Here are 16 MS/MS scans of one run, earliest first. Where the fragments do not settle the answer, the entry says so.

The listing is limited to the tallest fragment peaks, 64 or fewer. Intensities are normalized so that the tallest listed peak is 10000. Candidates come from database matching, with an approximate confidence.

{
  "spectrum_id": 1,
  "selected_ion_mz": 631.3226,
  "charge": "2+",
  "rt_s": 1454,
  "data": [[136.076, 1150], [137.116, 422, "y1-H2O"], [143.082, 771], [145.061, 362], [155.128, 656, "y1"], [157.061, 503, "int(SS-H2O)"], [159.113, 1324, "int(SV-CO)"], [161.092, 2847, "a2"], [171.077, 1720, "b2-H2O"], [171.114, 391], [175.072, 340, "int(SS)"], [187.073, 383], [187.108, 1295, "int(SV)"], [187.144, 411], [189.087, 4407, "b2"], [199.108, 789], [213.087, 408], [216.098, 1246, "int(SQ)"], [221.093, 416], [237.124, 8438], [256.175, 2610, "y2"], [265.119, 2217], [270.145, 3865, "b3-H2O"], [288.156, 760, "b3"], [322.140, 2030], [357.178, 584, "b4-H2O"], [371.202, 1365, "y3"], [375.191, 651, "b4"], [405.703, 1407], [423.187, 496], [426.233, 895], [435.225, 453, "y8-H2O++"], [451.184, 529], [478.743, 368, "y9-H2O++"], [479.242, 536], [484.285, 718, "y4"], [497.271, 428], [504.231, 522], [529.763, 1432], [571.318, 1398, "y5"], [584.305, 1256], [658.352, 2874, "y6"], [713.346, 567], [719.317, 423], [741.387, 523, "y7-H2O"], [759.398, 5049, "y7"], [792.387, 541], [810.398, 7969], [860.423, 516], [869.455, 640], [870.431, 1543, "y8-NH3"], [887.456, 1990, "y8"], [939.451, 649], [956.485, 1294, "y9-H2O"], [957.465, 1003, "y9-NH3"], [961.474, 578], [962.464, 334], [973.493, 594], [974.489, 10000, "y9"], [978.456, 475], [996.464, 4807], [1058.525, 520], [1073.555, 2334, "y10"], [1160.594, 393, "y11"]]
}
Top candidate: TSVSQTSSLDTK[+8.0142] - 99%

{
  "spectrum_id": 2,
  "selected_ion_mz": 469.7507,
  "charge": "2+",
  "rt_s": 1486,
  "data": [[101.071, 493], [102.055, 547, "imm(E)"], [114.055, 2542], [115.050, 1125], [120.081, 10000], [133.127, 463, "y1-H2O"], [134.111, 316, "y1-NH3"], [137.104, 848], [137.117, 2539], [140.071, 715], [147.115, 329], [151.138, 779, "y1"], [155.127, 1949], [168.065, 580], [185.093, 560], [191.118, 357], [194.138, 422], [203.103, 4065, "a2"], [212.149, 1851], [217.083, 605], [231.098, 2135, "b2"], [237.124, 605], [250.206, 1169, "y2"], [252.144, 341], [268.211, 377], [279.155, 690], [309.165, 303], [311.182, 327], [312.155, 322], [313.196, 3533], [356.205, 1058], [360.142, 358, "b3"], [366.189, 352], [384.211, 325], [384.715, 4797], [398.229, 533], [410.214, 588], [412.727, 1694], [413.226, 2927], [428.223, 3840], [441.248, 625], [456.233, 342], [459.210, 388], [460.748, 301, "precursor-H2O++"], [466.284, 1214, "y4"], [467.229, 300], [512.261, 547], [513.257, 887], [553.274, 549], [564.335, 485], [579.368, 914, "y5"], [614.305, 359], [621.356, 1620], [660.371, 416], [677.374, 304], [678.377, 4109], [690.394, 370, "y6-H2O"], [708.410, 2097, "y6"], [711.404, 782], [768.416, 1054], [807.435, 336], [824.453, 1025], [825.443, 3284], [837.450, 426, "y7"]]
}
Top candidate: TEEISEVK[+4.0251] - 99%

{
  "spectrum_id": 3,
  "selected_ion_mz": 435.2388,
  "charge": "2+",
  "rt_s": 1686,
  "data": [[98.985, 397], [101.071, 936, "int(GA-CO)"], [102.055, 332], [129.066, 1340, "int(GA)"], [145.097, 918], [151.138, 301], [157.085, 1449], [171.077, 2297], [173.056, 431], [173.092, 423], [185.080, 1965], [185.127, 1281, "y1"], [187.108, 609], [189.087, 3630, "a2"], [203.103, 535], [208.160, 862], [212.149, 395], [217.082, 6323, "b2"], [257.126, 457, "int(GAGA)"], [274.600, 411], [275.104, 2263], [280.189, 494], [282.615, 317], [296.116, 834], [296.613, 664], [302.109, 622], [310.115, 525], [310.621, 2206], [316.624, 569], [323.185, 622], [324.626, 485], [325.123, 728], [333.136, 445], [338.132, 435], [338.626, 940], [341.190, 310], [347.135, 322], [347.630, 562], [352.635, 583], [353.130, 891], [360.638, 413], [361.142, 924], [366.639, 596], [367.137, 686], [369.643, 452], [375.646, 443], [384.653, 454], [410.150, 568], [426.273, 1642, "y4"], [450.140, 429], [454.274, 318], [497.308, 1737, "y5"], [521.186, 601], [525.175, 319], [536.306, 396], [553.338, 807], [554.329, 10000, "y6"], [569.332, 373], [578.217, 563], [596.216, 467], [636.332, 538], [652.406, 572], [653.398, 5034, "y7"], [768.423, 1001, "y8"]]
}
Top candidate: TDVGAGALR[+10.0083] - 99%

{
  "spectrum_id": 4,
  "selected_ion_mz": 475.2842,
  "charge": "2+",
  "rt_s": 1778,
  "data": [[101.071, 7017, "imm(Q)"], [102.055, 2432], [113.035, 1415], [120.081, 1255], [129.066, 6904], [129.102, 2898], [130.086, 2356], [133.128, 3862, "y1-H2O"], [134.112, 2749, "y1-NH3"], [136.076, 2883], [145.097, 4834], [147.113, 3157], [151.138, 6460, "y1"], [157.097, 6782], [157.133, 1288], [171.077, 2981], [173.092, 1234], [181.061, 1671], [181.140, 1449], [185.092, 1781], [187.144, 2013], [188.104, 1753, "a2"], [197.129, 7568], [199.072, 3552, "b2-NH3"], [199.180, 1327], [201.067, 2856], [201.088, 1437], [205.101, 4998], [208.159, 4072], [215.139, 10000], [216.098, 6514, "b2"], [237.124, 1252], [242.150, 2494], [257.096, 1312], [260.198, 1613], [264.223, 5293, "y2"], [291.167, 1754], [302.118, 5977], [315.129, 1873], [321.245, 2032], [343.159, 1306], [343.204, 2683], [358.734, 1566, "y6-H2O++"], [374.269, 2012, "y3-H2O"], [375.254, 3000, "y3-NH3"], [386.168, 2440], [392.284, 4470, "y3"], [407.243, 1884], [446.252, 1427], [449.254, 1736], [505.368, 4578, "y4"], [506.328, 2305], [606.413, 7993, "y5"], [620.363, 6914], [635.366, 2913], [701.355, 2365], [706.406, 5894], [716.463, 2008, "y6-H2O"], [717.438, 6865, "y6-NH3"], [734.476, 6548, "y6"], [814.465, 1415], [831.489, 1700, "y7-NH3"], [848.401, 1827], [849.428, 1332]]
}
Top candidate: TNQTLQLK[+4.0251] - 99%

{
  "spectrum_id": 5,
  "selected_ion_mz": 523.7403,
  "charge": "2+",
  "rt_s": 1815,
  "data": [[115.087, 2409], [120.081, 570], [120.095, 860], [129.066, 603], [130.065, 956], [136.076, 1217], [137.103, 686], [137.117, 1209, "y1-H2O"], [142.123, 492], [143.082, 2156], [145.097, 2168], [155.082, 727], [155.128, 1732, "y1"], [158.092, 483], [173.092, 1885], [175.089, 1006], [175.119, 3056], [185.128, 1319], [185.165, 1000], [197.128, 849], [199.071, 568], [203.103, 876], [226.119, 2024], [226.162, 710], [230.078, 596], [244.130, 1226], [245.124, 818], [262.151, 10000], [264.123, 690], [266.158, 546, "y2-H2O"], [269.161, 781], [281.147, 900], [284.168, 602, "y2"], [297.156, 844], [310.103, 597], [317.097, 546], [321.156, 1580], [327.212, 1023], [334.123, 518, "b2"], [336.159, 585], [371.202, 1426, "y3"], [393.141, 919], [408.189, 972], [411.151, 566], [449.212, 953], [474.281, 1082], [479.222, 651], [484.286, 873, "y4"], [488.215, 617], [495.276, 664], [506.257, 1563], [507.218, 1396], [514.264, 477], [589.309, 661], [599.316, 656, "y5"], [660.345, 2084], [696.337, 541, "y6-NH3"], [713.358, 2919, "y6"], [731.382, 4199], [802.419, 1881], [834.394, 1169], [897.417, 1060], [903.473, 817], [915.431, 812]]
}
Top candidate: M[+15.9949]WNDLSEK[+8.0142] - 85%

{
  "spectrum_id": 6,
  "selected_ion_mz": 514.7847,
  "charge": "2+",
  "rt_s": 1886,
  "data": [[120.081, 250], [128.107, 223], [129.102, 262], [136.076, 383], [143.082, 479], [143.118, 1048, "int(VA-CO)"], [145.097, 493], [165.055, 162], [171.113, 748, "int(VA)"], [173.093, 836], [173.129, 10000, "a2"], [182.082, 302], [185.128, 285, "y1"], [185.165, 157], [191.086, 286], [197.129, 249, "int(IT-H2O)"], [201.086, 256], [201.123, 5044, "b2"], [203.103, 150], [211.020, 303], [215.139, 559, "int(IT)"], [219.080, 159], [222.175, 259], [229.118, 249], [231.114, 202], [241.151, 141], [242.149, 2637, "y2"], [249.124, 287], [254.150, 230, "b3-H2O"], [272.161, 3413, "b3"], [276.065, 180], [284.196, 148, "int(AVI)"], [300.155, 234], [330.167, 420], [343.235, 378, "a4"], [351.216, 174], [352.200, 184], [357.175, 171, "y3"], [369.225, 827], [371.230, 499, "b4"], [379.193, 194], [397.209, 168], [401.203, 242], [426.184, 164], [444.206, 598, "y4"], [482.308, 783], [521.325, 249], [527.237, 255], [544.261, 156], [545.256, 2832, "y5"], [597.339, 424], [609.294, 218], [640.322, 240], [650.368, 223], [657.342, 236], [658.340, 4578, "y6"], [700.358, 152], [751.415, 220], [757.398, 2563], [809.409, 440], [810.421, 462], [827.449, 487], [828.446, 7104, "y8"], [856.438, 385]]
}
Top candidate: TVAVITSDGR[+10.0083] - 99%

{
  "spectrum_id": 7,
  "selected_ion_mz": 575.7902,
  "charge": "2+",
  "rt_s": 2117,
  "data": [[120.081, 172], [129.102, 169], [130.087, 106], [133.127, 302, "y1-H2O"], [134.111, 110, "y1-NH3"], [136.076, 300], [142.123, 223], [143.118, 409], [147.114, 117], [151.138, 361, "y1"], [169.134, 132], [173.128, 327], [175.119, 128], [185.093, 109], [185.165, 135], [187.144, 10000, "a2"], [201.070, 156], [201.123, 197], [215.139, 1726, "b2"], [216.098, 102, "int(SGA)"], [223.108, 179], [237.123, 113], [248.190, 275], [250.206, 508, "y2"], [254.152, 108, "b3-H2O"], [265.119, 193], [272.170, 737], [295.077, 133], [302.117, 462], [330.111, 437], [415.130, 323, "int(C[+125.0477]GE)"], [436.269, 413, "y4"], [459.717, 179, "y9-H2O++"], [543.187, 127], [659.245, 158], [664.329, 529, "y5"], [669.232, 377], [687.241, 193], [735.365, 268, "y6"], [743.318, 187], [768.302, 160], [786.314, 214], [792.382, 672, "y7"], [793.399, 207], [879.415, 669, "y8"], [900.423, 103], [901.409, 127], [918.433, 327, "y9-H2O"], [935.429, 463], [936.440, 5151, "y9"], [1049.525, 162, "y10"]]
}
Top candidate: TLGSGAC[+125.0477]GEVK[+4.0251] - 90%

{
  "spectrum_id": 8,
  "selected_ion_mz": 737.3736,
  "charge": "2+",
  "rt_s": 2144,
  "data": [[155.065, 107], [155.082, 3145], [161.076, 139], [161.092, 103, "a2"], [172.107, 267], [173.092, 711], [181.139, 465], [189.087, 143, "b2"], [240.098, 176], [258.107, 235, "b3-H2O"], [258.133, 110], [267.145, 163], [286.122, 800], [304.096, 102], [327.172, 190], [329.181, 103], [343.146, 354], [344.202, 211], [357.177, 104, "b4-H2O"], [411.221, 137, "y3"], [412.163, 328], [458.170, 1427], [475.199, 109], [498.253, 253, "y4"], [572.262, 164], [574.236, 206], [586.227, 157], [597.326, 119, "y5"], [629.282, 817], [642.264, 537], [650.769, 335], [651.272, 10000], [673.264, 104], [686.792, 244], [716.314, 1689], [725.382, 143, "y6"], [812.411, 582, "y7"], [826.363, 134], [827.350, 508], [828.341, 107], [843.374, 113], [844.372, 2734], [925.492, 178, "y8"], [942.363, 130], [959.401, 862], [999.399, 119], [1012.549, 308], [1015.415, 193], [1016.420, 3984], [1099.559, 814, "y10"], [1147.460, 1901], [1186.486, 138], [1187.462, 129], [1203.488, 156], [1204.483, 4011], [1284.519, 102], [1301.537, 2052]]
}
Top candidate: TSSVSSISQVSPER[+10.0083] - 90%

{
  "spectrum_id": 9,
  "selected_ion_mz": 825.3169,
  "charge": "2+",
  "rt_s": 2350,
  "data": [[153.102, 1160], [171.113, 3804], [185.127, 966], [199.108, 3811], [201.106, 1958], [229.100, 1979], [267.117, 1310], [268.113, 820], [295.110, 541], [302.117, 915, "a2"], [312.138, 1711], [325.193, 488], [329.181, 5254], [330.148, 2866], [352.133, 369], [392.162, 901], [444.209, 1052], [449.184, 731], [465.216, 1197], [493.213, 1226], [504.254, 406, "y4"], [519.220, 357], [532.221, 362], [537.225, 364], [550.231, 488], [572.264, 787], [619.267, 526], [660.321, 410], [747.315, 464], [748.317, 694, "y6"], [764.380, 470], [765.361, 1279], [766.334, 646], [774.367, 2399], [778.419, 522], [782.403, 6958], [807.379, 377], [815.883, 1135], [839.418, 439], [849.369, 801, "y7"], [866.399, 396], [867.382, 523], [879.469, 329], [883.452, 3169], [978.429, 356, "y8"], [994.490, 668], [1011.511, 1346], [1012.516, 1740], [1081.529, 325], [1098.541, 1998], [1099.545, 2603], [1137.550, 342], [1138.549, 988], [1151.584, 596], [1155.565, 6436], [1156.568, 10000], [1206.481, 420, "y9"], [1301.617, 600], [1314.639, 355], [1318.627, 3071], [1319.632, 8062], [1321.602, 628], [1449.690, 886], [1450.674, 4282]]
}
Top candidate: TC[+125.0477]NC[+125.0477]ETEDYGEK[+8.0142] - 40%

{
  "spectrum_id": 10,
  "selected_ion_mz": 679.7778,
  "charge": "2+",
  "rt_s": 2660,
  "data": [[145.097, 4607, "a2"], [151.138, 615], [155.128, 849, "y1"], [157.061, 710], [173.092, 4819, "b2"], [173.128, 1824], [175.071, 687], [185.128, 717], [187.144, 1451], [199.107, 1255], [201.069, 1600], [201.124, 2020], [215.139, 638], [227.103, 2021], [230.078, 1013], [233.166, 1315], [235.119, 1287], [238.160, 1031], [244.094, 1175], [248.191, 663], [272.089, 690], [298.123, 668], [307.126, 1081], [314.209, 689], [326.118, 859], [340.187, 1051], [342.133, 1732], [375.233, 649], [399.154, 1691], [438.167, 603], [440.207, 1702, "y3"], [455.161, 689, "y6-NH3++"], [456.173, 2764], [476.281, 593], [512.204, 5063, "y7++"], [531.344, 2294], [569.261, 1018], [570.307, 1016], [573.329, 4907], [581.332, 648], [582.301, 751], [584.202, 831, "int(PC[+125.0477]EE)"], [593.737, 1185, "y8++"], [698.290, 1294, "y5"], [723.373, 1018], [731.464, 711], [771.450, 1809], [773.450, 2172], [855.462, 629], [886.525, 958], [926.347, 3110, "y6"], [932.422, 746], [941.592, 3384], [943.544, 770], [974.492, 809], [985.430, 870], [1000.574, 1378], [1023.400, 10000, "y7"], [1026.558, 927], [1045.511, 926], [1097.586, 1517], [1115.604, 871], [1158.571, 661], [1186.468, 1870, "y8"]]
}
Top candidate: TAYPC[+125.0477]EEC[+125.0477]GK[+8.0142] - 80%

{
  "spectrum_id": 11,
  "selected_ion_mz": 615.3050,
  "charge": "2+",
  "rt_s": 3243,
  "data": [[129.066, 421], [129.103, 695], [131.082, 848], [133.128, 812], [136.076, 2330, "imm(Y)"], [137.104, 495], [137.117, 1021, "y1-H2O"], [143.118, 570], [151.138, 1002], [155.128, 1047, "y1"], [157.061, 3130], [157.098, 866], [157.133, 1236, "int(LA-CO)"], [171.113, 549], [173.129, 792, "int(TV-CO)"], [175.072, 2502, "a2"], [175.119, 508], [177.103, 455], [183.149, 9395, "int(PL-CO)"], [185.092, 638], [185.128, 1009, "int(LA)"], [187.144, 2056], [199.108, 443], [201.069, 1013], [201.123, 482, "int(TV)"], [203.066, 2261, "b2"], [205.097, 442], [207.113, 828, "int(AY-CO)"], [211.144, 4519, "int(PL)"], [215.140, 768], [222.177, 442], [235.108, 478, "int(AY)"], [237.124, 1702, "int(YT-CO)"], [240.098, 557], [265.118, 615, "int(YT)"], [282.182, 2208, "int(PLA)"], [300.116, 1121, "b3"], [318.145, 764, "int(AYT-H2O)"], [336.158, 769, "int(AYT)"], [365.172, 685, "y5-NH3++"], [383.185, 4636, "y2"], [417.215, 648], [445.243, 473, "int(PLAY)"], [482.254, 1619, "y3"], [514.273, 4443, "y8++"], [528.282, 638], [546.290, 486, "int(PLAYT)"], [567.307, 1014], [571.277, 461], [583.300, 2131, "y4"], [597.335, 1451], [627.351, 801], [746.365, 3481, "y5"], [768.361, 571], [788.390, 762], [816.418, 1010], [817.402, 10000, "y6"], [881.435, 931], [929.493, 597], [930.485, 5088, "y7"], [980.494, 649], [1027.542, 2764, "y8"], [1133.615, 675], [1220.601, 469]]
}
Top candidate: SDPLAYTVC[+125.0477]K[+8.0142] - 90%

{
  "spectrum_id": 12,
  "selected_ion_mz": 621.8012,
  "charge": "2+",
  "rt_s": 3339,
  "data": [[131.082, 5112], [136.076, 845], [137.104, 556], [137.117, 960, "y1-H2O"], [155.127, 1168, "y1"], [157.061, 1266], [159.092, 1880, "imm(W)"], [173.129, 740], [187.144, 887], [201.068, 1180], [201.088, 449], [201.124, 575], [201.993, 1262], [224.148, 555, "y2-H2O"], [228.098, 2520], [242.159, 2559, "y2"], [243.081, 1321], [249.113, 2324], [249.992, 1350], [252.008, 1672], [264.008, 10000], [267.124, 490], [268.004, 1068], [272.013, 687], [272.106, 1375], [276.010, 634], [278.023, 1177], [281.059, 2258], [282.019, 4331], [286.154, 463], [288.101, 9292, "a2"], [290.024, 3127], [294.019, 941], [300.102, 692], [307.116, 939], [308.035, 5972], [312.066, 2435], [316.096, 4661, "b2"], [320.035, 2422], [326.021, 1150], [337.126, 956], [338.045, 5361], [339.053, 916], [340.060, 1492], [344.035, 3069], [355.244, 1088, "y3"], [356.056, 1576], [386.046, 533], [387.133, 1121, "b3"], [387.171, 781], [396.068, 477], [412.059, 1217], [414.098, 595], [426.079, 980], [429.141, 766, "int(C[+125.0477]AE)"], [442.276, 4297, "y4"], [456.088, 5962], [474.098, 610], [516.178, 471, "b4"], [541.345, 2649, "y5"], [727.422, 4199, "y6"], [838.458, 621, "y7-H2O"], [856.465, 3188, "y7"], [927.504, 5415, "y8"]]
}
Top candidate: SC[+125.0477]AEWVSLSK[+8.0142] - 90%

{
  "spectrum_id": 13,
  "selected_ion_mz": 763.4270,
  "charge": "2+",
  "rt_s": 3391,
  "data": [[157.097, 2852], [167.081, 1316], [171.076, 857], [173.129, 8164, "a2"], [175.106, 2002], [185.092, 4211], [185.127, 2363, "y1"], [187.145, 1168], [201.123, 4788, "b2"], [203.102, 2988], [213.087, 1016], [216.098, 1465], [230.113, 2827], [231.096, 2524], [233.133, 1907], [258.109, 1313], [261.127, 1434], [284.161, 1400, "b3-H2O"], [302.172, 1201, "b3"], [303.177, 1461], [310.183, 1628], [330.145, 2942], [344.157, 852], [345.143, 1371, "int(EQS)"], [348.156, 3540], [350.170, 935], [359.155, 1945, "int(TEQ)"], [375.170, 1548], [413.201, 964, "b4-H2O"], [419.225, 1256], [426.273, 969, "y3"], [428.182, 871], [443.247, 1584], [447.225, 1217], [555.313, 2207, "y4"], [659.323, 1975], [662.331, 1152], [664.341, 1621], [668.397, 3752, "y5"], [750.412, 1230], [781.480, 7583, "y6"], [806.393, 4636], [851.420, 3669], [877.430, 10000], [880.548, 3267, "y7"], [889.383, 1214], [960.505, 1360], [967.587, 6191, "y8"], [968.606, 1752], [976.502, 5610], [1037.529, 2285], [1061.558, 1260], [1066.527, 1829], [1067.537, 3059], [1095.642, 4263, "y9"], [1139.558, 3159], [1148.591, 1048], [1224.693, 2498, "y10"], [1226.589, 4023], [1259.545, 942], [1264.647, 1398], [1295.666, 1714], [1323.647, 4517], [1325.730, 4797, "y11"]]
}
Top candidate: TVTEQSVIIEQLR[+10.0083] - 99%

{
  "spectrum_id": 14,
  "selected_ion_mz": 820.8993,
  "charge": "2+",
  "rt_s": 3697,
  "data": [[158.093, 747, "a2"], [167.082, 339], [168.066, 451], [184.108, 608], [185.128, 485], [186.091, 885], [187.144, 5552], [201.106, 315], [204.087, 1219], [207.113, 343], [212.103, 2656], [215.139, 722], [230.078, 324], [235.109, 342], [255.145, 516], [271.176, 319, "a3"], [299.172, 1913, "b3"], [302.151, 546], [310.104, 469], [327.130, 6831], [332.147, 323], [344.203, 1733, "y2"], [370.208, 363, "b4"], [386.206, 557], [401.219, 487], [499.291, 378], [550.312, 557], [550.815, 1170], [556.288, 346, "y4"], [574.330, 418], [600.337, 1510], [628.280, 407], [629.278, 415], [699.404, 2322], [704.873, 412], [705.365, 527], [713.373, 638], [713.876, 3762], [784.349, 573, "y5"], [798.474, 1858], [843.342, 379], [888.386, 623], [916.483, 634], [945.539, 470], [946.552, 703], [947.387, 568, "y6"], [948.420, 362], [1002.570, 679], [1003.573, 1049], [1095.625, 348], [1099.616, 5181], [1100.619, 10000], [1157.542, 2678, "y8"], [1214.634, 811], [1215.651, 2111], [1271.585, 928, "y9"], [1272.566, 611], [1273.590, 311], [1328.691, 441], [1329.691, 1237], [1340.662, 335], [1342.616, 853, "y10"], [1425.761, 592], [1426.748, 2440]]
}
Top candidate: NALANPLYC[+125.0477]PDYR[+6.0201] - 55%

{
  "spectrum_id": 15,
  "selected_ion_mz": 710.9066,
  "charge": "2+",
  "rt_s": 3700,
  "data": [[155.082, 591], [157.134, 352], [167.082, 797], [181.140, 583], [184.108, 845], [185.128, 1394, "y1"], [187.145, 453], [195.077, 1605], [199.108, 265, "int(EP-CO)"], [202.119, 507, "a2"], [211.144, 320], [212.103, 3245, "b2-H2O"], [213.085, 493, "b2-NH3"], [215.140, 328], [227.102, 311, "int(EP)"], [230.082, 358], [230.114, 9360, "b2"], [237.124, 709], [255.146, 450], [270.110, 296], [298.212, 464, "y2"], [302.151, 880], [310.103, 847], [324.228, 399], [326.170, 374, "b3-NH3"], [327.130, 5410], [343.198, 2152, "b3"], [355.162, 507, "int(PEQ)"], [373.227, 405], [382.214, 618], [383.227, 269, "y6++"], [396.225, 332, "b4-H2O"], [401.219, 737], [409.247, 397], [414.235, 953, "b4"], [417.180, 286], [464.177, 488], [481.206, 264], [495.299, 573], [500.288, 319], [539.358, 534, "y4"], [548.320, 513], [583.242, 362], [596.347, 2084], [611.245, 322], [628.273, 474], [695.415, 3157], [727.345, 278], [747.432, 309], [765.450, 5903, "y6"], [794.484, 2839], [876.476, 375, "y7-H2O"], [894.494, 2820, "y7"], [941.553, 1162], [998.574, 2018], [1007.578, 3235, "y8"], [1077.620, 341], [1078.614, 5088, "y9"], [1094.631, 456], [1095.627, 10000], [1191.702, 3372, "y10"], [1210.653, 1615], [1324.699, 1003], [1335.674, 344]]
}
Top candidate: TQIALEPEQILR[+10.0083] - 99%

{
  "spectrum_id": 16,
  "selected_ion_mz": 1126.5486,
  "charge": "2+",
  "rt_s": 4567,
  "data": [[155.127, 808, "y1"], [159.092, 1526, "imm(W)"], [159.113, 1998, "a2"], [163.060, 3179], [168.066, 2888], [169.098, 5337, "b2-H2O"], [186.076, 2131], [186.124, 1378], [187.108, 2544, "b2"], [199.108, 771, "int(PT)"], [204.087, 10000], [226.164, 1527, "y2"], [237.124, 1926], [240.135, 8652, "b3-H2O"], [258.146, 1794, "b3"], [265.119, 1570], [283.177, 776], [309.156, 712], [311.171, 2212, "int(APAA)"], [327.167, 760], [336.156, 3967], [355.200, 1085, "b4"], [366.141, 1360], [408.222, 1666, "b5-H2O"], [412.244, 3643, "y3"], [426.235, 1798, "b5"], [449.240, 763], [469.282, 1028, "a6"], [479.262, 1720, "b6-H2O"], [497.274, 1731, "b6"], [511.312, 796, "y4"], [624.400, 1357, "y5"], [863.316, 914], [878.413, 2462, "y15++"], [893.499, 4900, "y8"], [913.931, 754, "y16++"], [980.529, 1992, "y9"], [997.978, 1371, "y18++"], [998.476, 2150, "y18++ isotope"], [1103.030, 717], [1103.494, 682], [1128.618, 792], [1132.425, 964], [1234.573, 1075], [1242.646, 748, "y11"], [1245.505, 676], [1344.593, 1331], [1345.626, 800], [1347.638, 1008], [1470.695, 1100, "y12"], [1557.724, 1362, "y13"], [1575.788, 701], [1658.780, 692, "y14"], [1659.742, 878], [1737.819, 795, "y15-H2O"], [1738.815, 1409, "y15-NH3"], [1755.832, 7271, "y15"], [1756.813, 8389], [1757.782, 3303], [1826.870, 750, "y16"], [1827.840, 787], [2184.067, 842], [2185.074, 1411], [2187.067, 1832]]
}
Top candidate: SVAPAAPTSC[+125.0477]DFSPGDLVWAK[+8.0142] - 90%

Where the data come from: The sample originates from Homo sapiens. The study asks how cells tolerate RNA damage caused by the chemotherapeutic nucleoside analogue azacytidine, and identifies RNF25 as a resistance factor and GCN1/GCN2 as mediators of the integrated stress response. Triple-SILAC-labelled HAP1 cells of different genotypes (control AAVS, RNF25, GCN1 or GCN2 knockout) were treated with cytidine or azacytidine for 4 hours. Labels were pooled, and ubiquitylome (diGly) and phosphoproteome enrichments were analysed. Experimental condition: strain: HAP1; material: cells; dose: 5 µM; time: 4 hours; extract: diGly (ubiquitin remnant) peptide enrichment. The sample was digested using trypsin. Instrument = Q Exactive Plus; fragmentation = HCD.